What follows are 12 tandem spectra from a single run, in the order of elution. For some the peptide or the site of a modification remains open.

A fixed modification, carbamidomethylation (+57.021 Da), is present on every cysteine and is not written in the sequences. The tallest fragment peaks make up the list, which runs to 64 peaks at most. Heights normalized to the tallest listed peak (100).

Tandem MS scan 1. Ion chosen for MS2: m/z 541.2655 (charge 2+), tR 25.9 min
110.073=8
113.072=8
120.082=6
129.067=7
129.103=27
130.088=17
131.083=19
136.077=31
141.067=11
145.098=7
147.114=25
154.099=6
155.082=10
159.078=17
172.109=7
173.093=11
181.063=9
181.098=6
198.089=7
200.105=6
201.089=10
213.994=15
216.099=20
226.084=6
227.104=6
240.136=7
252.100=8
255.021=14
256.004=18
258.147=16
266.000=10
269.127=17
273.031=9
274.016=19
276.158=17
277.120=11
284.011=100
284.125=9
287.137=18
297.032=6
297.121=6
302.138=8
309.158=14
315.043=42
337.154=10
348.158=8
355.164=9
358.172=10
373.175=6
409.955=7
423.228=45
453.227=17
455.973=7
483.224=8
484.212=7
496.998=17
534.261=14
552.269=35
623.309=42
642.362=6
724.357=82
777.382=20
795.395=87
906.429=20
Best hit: ASQATAEFEK
Estimated confidence: very high
Modifications: none; Calculated monoisotopic mass: 1080.5088 Da; Mass error: +7.1 ppm; Bond coverage: 8 of 9; Taxon: Homo sapiens; Order not fixed by the main ion series: A1-S2
Peak labels:
imm(F): 120.082
y(1)-H2O: 129.103
y(1)-NH3: 130.088
a(2): 131.083
b(2)-H2O: 141.067
AT-CO internal: 145.098
y(1): 147.114
AT-H2O internal: 155.082
b(2): 159.078
QA-CO internal: 172.109
AT internal: 173.093
SQ-H2O internal: 198.089
QA internal: 200.105
AE internal: 201.089
SQ internal: 216.099
y(2)-H2O: 258.147
b(3)-H2O: 269.127
y(2): 276.158
EF internal: 277.120
TAE-H2O internal: 284.125
b(3): 287.137
TAE internal: 302.138
AEF internal: 348.158
b(4): 358.172
ATAE internal: 373.175
y(3): 423.228
y(8)-H2O²⁺: 453.227
y(4)-H2O: 534.261
y(4): 552.269
y(5): 623.309
y(6): 724.357
y(7)-H2O: 777.382
y(7): 795.395
y(8)-NH3: 906.429

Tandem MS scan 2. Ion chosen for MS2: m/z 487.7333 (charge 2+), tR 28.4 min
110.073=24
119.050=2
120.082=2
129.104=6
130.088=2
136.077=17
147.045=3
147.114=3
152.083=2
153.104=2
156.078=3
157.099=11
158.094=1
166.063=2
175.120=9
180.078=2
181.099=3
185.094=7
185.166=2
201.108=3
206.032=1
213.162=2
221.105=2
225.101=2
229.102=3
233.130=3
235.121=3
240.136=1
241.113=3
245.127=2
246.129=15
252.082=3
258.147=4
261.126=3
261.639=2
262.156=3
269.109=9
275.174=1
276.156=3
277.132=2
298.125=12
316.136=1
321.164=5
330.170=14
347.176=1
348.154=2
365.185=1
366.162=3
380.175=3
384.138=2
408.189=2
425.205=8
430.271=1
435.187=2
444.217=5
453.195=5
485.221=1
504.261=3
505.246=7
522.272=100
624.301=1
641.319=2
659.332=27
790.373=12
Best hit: SPMHPYSR
Estimated confidence: very high
Modifications: none; Calculated monoisotopic mass: 973.4440 Da; Mass error: +8.3 ppm; Bond coverage: 6 of 7; Taxon: Homo sapiens; Order not fixed by the main ion series: P5-Y6
Peak labels:
imm(H): 110.073
imm(Y): 136.077
a(2): 157.099
y(1)-NH3: 158.094
y(1): 175.120
b(2): 185.094
PM-CO internal: 201.108
PM internal: 229.102
PY-CO internal: 233.130
HP internal: 235.121
MH-CO internal: 241.113
y(2)-NH3: 245.127
PY internal: 261.126
y(4)²⁺: 261.639
y(2): 262.156
MH internal: 269.109
b(3)-H2O: 298.125
b(3): 316.136
y(5)-H2O²⁺: 321.164
y(5)²⁺: 330.170
b(6)-H2O²⁺: 348.154
PMH internal: 366.162
y(3)-NH3: 408.189
b(4)-H2O: 435.187
y(7)²⁺: 444.217
b(4): 453.195
HPYS internal: 485.221
y(4)-H2O: 504.261
y(4)-NH3: 505.246
y(4): 522.272
y(5)-H2O: 641.319
y(5): 659.332
y(6): 790.373

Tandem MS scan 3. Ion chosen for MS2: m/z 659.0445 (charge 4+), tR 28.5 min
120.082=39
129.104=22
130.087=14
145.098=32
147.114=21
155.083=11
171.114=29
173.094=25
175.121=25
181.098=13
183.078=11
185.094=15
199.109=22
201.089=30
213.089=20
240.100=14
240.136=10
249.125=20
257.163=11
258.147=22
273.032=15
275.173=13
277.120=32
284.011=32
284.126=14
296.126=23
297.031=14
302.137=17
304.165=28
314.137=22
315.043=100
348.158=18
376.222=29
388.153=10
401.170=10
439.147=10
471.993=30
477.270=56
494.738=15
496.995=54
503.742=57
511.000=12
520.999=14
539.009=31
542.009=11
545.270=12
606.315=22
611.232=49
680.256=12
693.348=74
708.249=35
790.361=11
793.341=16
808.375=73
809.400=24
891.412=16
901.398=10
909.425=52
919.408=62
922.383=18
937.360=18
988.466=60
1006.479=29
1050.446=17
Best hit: VMCKICEQ(+0.98)FEAETPTDSETTQK
Estimated confidence: high
Modifications: deamidation on Q8; Calculated monoisotopic mass: 2632.1343 Da; Mass error: +5.5 ppm; Bond coverage: 10 of 21; Taxon: Homo sapiens; Order not fixed by the main ion series: V1-Q8, F9-T13
Peak labels:
imm(F): 120.082
y(1)-H2O: 129.104
y(1)-NH3: 130.087
y(1): 147.114
y(2)-H2O: 257.163
y(2)-NH3: 258.147
y(2): 275.173
AET-H2O internal: 284.126
PTD-H2O internal: 296.126
AET internal: 302.137
PTD internal: 314.137
FEA internal: 348.158
y(3): 376.222
PTDS internal: 401.170
y(4): 477.270
y(9)-H2O²⁺: 494.738
y(9)²⁺: 503.742
y(5): 606.315
y(6): 693.348
y(7)-H2O: 790.361
y(7): 808.375
y(8)-H2O: 891.412
y(8): 909.425
y(9)-H2O: 988.466
y(9): 1006.479
b(8): 1050.446

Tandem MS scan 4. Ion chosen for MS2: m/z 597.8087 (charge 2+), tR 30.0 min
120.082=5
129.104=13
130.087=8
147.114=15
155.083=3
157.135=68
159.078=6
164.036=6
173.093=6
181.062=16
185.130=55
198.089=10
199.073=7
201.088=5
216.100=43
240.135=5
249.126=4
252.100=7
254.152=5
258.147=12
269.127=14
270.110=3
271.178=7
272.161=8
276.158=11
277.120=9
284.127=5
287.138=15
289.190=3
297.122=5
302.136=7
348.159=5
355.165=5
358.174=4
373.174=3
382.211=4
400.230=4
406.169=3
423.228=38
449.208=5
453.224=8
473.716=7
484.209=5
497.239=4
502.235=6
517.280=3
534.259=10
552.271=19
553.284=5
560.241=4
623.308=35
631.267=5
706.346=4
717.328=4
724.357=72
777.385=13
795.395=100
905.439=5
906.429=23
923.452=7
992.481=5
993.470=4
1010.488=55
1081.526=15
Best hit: LASQATAEFEK
Estimated confidence: very high
Modifications: none; Calculated monoisotopic mass: 1193.5928 Da; Mass error: +8.4 ppm; Bond coverage: 10 of 10; Taxon: Homo sapiens; Order not fixed by the main ion series: none
Peak labels:
imm(F): 120.082
y(1)-H2O: 129.104
y(1)-NH3: 130.087
y(1): 147.114
AT-H2O internal: 155.083
a(2): 157.135
AS internal: 159.078
AT internal: 173.093
b(2): 185.130
SQ-H2O internal: 198.089
AE internal: 201.088
SQ internal: 216.100
EF-CO internal: 249.126
b(3)-H2O: 254.152
y(2)-H2O: 258.147
ASQ-H2O internal: 269.127
b(3): 272.161
y(2): 276.158
EF internal: 277.120
TAE-H2O internal: 284.127
ASQ internal: 287.138
TAE internal: 302.136
AEF internal: 348.159
ASQA internal: 358.174
ATAE internal: 373.174
b(4)-H2O: 382.211
y(3): 423.228
TAEF internal: 449.208
y(8)-H2O²⁺: 453.224
y(9)-NH3²⁺: 497.239
y(4)-H2O: 534.259
y(4): 552.271
y(5): 623.308
y(6)-H2O: 706.346
y(6): 724.357
y(7)-H2O: 777.385
y(7): 795.395
y(8)-H2O: 905.439
y(8)-NH3: 906.429
y(8): 923.452
y(9)-H2O: 992.481
y(9)-NH3: 993.470
y(9): 1010.488
y(10): 1081.526

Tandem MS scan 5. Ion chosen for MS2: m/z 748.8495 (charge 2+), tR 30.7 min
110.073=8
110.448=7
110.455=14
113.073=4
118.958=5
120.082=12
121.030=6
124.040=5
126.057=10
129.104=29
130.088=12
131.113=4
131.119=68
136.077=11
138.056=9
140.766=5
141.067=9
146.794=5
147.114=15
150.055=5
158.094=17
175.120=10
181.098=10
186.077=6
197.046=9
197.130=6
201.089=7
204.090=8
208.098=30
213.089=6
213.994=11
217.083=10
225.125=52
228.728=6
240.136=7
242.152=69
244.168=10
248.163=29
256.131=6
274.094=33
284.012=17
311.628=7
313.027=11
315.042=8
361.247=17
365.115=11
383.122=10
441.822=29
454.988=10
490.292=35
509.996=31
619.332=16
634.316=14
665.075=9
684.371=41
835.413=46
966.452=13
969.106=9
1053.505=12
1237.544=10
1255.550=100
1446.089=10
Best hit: LQN(+0.98)SSMSEEELTK
Estimated confidence: very high
Modifications: deamidation on N3; Calculated monoisotopic mass: 1495.6712 Da; Mass error: +8.8 ppm; Bond coverage: 8 of 12; Taxon: Homo sapiens; Order not fixed by the main ion series: L1-Q2, N3-S5, S7-E8
Peak labels:
y(1)-H2O: 129.104
y(1)-NH3: 130.088
y(1): 147.114
b(2)-NH3: 225.125
b(2): 242.152
y(2): 248.163
y(3): 361.247
y(4): 490.292
y(5): 619.332
y(7): 835.413
y(8): 966.452
y(11)-H2O: 1237.544
y(11): 1255.550

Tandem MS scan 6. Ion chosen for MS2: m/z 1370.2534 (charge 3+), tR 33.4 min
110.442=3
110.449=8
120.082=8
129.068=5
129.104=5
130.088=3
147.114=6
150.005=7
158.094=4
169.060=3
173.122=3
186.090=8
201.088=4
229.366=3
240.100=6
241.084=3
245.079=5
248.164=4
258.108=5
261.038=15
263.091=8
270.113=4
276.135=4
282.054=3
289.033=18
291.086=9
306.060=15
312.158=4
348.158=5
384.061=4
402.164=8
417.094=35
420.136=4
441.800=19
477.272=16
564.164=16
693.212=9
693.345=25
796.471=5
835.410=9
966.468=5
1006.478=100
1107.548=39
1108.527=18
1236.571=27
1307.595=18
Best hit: (+43.01)-EQFEKYQEQHSVMCKICEQFEAETPTDSETTQK
Estimated confidence: low
Other candidates: EQFEKYQEQHSVMCK(+43.01)ICEQFEAETPTDSETTQK [very low]; EQFEK(+43.01)YQEQHSVMCKICEQFEAETPTDSETTQK [very low]
Peak labels (best match):
imm(F): 120.082
y(1)-H2O: 129.104
y(1)-NH3: 130.088
y(1): 147.114
FEA internal: 348.158
y(4): 477.272
y(6): 693.345
y(9): 1006.478
y(11): 1236.571
y(12): 1307.595

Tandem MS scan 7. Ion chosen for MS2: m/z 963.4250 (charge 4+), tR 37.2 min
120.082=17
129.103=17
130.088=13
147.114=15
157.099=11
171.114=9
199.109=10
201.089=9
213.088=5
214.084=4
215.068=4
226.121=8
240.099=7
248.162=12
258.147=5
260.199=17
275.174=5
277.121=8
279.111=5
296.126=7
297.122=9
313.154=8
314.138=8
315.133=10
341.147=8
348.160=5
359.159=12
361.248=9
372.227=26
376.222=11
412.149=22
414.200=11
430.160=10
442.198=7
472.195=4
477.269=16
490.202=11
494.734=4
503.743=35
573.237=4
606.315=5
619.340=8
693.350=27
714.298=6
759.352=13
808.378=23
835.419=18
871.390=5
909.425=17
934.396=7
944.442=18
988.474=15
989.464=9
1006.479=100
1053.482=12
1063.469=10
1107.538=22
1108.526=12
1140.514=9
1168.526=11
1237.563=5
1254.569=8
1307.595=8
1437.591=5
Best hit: (+42.01)-FEKYQEQHSVMCKICEQFEAETPTDSETTQK
Estimated confidence: high
Modifications: acetylation on the N-terminus; Calculated monoisotopic mass: 3849.6808 Da; Mass error: -2.6 ppm; Bond coverage: 9 of 30; Taxon: Homo sapiens; Order not fixed by the main ion series: F1-T22
Peak labels:
imm(F): 120.082
y(1)-H2O: 129.103
y(1)-NH3: 130.088
y(1): 147.114
TP-CO internal: 171.114
TP internal: 199.109
EA internal: 201.089
y(2)-NH3: 258.147
y(2): 275.174
FE internal: 277.121
PTD-H2O internal: 296.126
PTD internal: 314.138
FEA internal: 348.160
y(3): 376.222
y(4): 477.269
y(9)-H2O²⁺: 494.734
y(9)²⁺: 503.743
y(5): 606.315
y(6): 693.350
y(7): 808.378
y(8): 909.425
y(9)-H2O: 988.474
y(9): 1006.479

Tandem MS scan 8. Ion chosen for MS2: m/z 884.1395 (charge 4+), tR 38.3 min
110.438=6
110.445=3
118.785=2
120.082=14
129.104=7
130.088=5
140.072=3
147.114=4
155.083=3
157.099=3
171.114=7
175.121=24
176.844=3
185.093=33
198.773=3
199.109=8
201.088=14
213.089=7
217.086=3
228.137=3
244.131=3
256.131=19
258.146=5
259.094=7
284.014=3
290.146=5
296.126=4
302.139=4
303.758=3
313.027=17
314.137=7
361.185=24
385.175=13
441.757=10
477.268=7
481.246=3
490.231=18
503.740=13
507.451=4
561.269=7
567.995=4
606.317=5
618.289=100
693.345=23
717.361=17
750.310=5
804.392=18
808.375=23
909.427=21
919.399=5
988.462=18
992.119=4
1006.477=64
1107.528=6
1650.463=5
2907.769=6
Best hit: KYQEQHSVMCKICEQFEAETPTDSETTQK picked at isotope +1
Estimated confidence: very low
Other candidates: KYQEQHSVMCKICEQ(+0.98)FEAETPTDSETTQK [very low]; KYQ(+0.98)EQHSVMCKICEQFEAETPTDSETTQK [very low]; KYQEQ(+0.98)HSVMCKICEQFEAETPTDSETTQK [very low]
Taxon: Homo sapiens
Peak labels (best match):
imm(F): 120.082
y(1)-H2O: 129.104
y(1)-NH3: 130.088
y(1): 147.114
y(2)-NH3: 258.146
PTD-H2O internal: 296.126
AET internal: 302.139
PTD internal: 314.137
y(4): 477.268
y(9)²⁺: 503.740
y(5): 606.317
y(6): 693.345
y(7): 808.375
y(8): 909.427
y(9)-H2O: 988.462
y(9): 1006.477
y(10): 1107.528

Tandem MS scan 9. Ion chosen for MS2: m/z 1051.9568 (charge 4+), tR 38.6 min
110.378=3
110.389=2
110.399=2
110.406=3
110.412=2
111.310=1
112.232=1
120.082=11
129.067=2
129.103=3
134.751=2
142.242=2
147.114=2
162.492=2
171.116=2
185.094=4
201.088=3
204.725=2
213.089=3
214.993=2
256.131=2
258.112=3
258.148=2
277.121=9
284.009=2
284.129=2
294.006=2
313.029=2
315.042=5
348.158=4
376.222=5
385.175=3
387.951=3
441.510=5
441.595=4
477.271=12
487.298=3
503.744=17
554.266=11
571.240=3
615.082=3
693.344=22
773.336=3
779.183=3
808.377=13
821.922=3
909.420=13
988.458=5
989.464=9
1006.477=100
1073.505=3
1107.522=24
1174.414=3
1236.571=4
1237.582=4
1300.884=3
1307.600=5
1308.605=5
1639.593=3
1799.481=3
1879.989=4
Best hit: (+42.01)-PEQFEKYQEQHSVMCKICEQFEAETPTDSETTQK
Estimated confidence: high
Modifications: acetylation on the N-terminus; Calculated monoisotopic mass: 4203.8347 Da; Mass error: -8.7 ppm; Bond coverage: 10 of 33; Taxon: Homo sapiens; Order not fixed by the main ion series: P1-E22, S29-E30, T32-Q33
Peak labels:
imm(F): 120.082
y(1)-H2O: 129.103
y(1): 147.114
EA internal: 201.088
EQ internal: 258.112
y(2)-NH3: 258.148
FE internal: 277.121
FEA internal: 348.158
y(3): 376.222
y(4): 477.271
y(9)²⁺: 503.744
y(10)²⁺: 554.266
y(6): 693.344
y(7): 808.377
y(8): 909.420
y(9)-H2O: 988.458
y(9)-NH3: 989.464
y(9): 1006.477
y(10): 1107.522
y(11): 1236.571
y(11) iso1: 1237.582
y(12): 1307.600
y(12) iso1: 1308.605

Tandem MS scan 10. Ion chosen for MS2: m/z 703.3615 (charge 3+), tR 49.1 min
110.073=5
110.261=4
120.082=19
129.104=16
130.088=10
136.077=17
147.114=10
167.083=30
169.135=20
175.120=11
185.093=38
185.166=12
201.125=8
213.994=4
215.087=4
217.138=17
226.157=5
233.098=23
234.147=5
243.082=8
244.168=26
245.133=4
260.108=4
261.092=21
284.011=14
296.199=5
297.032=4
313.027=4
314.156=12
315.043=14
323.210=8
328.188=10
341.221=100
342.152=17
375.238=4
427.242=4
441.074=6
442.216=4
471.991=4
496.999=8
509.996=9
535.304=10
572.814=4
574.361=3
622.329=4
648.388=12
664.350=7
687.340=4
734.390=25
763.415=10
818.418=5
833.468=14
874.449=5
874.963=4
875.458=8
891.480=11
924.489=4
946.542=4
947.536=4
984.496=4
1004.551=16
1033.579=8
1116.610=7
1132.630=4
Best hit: EMVLDLM(+15.99)QQLQDLGHPPK
Estimated confidence: very high
Modifications: oxidation on M7; Calculated monoisotopic mass: 2107.0442 Da; Mass error: +8.8 ppm; Bond coverage: 12 of 17; Taxon: Homo sapiens; Order not fixed by the main ion series: E1-M2, D5-Q8, G14-H15
Peak labels:
imm(H): 110.073
y(1)-H2O: 129.104
y(1)-NH3: 130.088
y(1): 147.114
y(2)-H2O: 226.157
a(2): 233.098
b(2)-H2O: 243.082
y(2): 244.168
b(2): 261.092
y(3)-H2O: 323.210
VLD internal: 328.188
y(3): 341.221
b(3)-H2O: 342.152
y(5): 535.304
y(11)-NH3²⁺: 622.329
y(6): 648.388
y(7): 763.415
y(14)²⁺: 818.418
y(8)-NH3: 874.449
y(15)²⁺: 874.963
y(8): 891.480
y(16)²⁺: 924.489
y(9): 1004.551
y(10): 1132.630

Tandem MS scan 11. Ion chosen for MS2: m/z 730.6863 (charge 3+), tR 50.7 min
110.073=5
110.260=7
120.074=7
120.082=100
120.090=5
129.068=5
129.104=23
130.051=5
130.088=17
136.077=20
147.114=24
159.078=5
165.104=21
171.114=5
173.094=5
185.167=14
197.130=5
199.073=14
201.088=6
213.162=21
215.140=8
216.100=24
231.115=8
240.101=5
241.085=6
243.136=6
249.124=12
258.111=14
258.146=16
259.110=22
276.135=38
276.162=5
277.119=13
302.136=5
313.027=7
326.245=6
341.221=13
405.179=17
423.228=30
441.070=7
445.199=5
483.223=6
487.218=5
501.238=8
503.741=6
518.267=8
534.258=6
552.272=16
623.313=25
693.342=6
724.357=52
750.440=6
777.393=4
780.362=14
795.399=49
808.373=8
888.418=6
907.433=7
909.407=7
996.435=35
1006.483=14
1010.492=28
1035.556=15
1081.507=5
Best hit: FQELFDSELASQATAEFEK
Estimated confidence: very high
Modifications: none; Calculated monoisotopic mass: 2189.0164 Da; Mass error: +9.4 ppm; Bond coverage: 14 of 18; Taxon: Homo sapiens; Order not fixed by the main ion series: F1-Q2, F5-D6, S7-E8, S11-Q12
Peak labels:
imm(F): 120.082
y(1)-H2O: 129.104
y(1)-NH3: 130.088
y(1): 147.114
AS internal: 159.078
AT internal: 173.094
AE internal: 201.088
EL-CO internal: 215.140
SQ internal: 216.100
QE-H2O internal: 240.101
EL internal: 243.136
EF-CO internal: 249.124
QE internal: 258.111
y(2)-H2O: 258.146
b(2)-NH3: 259.110
b(2): 276.135
y(2): 276.162
EF internal: 277.119
TAE internal: 302.136
b(3): 405.179
y(3): 423.228
DSEL internal: 445.199
b(4)-NH3: 501.238
b(4): 518.267
y(4)-H2O: 534.258
y(4): 552.272
y(5): 623.313
y(6): 724.357
y(7)-H2O: 777.393
b(6): 780.362
y(7): 795.399
b(8): 996.435
y(9): 1010.492
y(10): 1081.507

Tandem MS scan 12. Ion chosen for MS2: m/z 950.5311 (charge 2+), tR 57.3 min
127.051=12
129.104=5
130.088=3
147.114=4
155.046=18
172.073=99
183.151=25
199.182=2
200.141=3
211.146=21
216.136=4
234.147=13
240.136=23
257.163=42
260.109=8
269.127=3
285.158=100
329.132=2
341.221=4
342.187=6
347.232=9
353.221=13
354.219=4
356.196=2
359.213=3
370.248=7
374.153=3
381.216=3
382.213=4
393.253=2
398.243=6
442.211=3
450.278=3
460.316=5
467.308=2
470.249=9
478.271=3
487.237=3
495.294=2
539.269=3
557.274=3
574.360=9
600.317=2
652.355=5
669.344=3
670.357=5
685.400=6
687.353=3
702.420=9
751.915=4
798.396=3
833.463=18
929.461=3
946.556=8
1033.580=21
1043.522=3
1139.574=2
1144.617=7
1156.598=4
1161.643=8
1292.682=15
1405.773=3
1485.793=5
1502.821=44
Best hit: GNILPIMQSIMQNLLSK
Estimated confidence: very high
Modifications: none; Calculated monoisotopic mass: 1899.0322 Da; Mass error: +8.1 ppm; Bond coverage: 14 of 16; Taxon: Homo sapiens; Order not fixed by the main ion series: G1-N2, S9-I10
Peak labels:
y(1)-H2O: 129.104
y(1)-NH3: 130.088
y(1): 147.114
b(2)-NH3: 155.046
b(2): 172.073
LP-CO internal: 183.151
LP internal: 211.146
y(2)-H2O: 216.136
y(2): 234.147
a(3): 257.163
MQ internal: 260.109
b(3): 285.158
NIL internal: 341.221
PIM internal: 342.187
y(3): 347.232
QNL internal: 356.196
a(4): 370.248
MQN internal: 374.153
b(4)-NH3: 381.216
b(4): 398.243
y(4): 460.316
PIMQ internal: 470.249
b(5)-NH3: 478.271
IMQN internal: 487.237
b(5): 495.294
y(5): 574.360
y(6)-NH3: 685.400
y(6): 702.420
y(13)²⁺: 751.915
y(7): 833.463
y(9): 1033.580
y(10)-NH3: 1144.617
y(10): 1161.643
y(11): 1292.682
y(12): 1405.773
y(13)-NH3: 1485.793
y(13): 1502.821

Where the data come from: Sampled organism(s): Homo sapiens. Spectra were acquired by HCD fragmentation.